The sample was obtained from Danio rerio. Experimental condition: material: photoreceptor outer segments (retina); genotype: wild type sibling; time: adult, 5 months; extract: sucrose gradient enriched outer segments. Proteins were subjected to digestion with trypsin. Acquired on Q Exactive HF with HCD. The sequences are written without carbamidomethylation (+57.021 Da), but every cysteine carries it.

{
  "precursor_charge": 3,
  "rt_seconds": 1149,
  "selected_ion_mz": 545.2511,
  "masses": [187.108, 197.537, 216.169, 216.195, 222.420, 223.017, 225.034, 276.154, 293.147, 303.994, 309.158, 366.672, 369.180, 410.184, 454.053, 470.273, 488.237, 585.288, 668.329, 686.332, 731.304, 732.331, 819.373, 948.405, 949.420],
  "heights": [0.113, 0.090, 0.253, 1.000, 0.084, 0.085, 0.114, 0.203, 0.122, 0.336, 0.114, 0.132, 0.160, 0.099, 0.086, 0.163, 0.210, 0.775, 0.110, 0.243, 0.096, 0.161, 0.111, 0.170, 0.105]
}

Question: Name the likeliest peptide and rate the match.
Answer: LREAM[Oxidation]DSETPPDEK
ID confidence: 99%

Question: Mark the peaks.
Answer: {"276.154": "y2", "293.147": "y5 2+", "309.158": "b5 2+", "366.672": "b6 2+", "410.184": "b7 2+", "470.273": "b4", "488.237": "y4", "585.288": "y5", "668.329": "y6-H2O", "686.332": "y6", "732.331": "b6", "819.373": "b7", "948.405": "b8"}

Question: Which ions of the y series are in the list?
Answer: y2, y4, y5 and y6.